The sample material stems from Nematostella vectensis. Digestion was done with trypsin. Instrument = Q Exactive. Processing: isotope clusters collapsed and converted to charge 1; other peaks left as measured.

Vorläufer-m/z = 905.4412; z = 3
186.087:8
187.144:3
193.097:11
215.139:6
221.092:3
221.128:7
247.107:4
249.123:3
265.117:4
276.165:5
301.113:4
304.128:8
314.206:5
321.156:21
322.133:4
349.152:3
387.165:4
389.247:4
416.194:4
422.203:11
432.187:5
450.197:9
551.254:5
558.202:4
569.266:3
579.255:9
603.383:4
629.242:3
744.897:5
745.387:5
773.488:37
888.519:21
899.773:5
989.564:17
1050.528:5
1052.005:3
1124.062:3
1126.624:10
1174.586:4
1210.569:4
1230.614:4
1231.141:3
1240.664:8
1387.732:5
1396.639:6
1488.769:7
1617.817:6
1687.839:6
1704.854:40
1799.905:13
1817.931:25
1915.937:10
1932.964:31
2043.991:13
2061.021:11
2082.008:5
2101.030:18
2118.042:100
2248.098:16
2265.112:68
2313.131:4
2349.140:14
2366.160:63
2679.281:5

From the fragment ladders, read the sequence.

The precursor has m/z 905.4412 and charge 3+, which gives a neutral mass of 2713.302 Da.

y series, C-terminal residue first, counted from water plus a proton (19.018):
y2 276.165: +257.147 = a gap, perhaps E + K, or R + T
y3 389.247: +113.082 = L/I
y5 603.383: +214.136 = a gap, perhaps L/I + T
y7 773.488: +170.105 = a gap, perhaps A + V, or G + L/I
y8 888.519: +115.031 = perhaps D
y9 989.564: +101.045 = T
y10 1126.624: +137.060 = H
y11 1240.664: +114.040 = N
y12 1387.732: +147.068 = F
y13 1488.769: +101.037 = T
y14 1617.817: +129.048 = E
y15 1704.854: +87.037 = S
y16 1817.931: +113.077 = L/I
y17 1932.964: +115.033 = D
y18 2061.021: +128.057 = Q
y19 2118.042: +57.021 = G
y20 2265.112: +147.070 = F
y21 2366.160: +101.048 = T
Last y ion to MH+: 348.15 = a gap, not read here

b series, N-terminal residue first, counted from a proton (1.007):
b 186.087: +185.080 = a gap, perhaps A + N, or G + Q
b 349.152: +163.065 = Y
b 450.197: +101.045 = T

So far the sequence reads (185.080 Da)YTFGQDLSETFNHT(115.031 Da)(170.105 Da)(214.136 Da)L(257.147 Da), with masses in place of the unread parts. Leu and Ile weigh the same, so both are written L.

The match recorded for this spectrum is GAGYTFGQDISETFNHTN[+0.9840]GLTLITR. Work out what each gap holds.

- GAG: calculated 185.080, observed 185.080
- N[+0.9840]: calculated 115.027, observed 115.031
- GL: calculated 170.106, observed 170.105
- TL: calculated 214.132, observed 214.136
- TR: calculated 257.149, observed 257.147
Whole peptide: calculated 2713.298 Da, measured 2713.302.

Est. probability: 99%
Matched peaks: b3 at 186.087, int LT-CO at 187.144, int GY-CO at 193.097, int LT at 215.139, int GY at 221.092, int TF-CO at 221.128, int YT-H2O at 247.107, int TF at 249.123, int YT at 265.117, y2 at 276.165, int GQD at 301.113, a4 at 321.156, b4 at 349.152, y3 at 389.247, a5 at 422.203, b5-H2O at 432.187, b5 at 450.197, b6-H2O at 579.255, y5 at 603.383, y13^2+ at 744.897, y7 at 773.488, y8 at 888.519, prec-NH3^3+ at 899.773, y9 at 989.564, y19-H2O^2+ at 1050.528, y20-H2O^2+ at 1124.062, y10 at 1126.624, y21-H2O^2+ at 1174.586, y11 at 1240.664, y12 at 1387.732, y13 at 1488.769, y14 at 1617.817, y15-NH3 at 1687.839, y15 at 1704.854, y16 at 1817.931, y17-NH3 at 1915.937, y17 at 1932.964, y18-NH3 at 2043.991, y18 at 2061.021, y19-NH3 at 2101.030, y19 at 2118.042, y20-NH3 at 2248.098, y20 at 2265.112, y21-NH3 at 2349.140, y21 at 2366.160